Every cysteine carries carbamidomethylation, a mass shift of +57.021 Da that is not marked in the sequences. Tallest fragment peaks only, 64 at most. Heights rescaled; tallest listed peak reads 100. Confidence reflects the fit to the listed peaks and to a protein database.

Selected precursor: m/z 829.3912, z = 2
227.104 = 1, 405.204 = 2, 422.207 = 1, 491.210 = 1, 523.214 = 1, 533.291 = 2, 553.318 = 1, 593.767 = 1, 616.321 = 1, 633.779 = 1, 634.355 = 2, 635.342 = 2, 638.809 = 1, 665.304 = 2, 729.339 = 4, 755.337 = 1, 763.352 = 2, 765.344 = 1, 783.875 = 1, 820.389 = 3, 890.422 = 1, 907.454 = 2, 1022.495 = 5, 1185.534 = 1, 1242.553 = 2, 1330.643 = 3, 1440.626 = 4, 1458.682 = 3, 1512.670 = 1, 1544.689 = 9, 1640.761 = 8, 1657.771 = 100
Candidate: ISQSGYDCLTKEEK (99%)
Share of listed intensity explained: 81%; Bonds covered: 9 of 13; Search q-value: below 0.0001; Precursor neutral mass: 1656.768 Da; Order not fixed by the main ion series: C8-T10, E12-K14
Explained peaks:
227.104 = 1 = none, 405.204 = 2 = y3, 422.207 = 1 = none, 491.210 = 1 = none, 523.214 = 1 = none, 533.291 = 2 = y4, 553.318 = 1 = none, 593.767 = 1 = none, 616.321 = 1 = y5-H2O, 633.779 = 1 = none, 634.355 = 2 = none, 635.342 = 2 = none, 638.809 = 1 = none, 665.304 = 2 = y11(2+), 729.339 = 4 = y12(2+), 755.337 = 1 = none, 763.352 = 2 = none, 765.344 = 1 = none, 783.875 = 1 = none, 820.389 = 3 = precursor-H2O(2+), 890.422 = 1 = y7-NH3, 907.454 = 2 = y7, 1022.495 = 5 = y8, 1185.534 = 1 = y9, 1242.553 = 2 = y10, 1330.643 = 3 = none, 1440.626 = 4 = y12-NH3, 1458.682 = 3 = none, 1512.670 = 1 = none, 1544.689 = 9 = y13, 1640.761 = 8 = none, 1657.771 = 100 = precursor

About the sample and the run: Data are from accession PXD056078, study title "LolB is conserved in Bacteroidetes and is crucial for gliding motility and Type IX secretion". The origin of the sample is Flavobacterium johnsoniae. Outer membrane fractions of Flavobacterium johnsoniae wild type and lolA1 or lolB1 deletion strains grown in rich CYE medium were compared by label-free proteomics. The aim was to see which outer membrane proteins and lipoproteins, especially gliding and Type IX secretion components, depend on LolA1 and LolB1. Enzyme: trypsin. Recorded on timsTOF Pro.